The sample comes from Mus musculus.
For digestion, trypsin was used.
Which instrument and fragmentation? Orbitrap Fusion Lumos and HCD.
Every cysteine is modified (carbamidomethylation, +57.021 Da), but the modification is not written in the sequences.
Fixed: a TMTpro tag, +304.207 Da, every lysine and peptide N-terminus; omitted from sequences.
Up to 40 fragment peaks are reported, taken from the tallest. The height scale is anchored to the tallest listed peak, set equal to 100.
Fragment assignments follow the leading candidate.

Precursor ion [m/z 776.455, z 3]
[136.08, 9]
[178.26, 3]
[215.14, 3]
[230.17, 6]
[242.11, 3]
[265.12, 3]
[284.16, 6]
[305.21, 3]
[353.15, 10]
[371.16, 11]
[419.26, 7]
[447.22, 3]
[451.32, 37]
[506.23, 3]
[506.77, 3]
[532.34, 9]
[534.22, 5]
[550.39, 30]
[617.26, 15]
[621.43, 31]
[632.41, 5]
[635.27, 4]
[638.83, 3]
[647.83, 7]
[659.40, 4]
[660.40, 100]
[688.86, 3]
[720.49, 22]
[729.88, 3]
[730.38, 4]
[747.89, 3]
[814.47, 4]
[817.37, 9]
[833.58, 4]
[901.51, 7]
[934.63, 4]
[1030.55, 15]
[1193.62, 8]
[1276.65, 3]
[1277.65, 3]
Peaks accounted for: {"451.32": "y1 +K", "550.39": "y2 +V", "621.43": "y3 +A", "720.49": "y4 +V", "833.58": "y5 +L", "934.63": "y6 +T", "419.26": "b1 +N", "532.34": "b2 +L", "660.40": "b3 +Q", "814.47": "b5 +PG", "901.51": "b6 +S", "1030.55": "b7 +E", "1193.62": "b8 +Y", "1276.65": "b9-H2O", "632.41": "a3", "215.14": "int. TL", "242.11": "int. PGS", "265.12": "int. YT", "371.16": "int. PGSE", "534.22": "int. PGSEY", "635.27": "int. PGSEYT", "136.08": "imm. Y", "305.21": "cleaved tag", "1277.65": "b9-H2O iso1"}
Peptide call: NLQPGSEYTVTLVAVK
Match confidence: 99%
Not ruled out: none in contention
Modifications: only the fixed ones
Calculated monoisotopic mass: 2326.3393 Da
Explained intensity: 80%
Cleavages seen: 13 of 15
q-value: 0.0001
From protein: Fibronectin (Fn1, P11276)
Protein's organism: Mus musculus
Measured neutral mass: 2326.343 Da